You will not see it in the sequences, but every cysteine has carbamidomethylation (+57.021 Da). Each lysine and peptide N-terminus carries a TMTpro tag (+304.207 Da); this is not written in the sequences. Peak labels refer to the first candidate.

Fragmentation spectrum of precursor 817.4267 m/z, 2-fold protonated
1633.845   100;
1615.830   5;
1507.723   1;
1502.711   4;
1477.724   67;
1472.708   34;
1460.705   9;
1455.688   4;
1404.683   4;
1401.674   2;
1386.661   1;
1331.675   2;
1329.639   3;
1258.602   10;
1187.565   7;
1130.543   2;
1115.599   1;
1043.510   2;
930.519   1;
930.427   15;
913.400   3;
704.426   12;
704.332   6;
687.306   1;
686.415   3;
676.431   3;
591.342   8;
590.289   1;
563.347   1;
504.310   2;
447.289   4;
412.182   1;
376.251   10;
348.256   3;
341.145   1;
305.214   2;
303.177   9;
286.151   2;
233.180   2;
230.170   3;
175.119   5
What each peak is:
| m/z | ion |
|---|---|
| 175.119 | y1 |
| 286.151 | y2-NH3 |
| 303.177 | y2 |
| 305.214 | whole tag |
| 341.145 | int(PEN) |
| 348.256 | a1 |
| 376.251 | b1 |
| 412.182 | int(PENA) |
| 447.289 | b2 |
| 504.310 | b3 |
| 563.347 | a4 |
| 590.289 | y5 |
| 591.342 | b4 |
| 676.431 | a5 |
| 686.415 | b5-H2O |
| 687.306 | y6-NH3 |
| 704.332 | y6 |
| 704.426 | b5 |
| 913.400 | y8-NH3 |
| 930.427 | y8 |
| 930.519 | b7 |
| 1043.510 | y9 |
| 1115.599 | b9 |
| 1130.543 | y10 |
| 1187.565 | y11 |
| 1258.602 | y12 |
| 1331.675 | b11 |
| 1633.845 | parent |
Possible sequences:
1) AAGSIPENASEQR (99%)
Monoisotopic mass: 1632.8392 Da
Precursor mass error: -0.2 ppm
Explained intensity: 61%
Bond coverage: 10 of 12
From protein: Zyxin (ZYX, A0A9F2QBF9)
Position in protein: 46-58
Taxon: Python bivittatus
Neutral mass: 1632.839 Da
Residues the ladder does not order: P6-E7, S10-E11

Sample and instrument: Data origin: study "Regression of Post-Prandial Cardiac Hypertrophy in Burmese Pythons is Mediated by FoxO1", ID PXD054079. Sample organism: Python bivittatus. Digestion enzyme: trypsin. Analysis was carried out on Q Exactive HF-X. Fragment m/z values are singly charged equivalents where a charge could be assigned, and as recorded otherwise.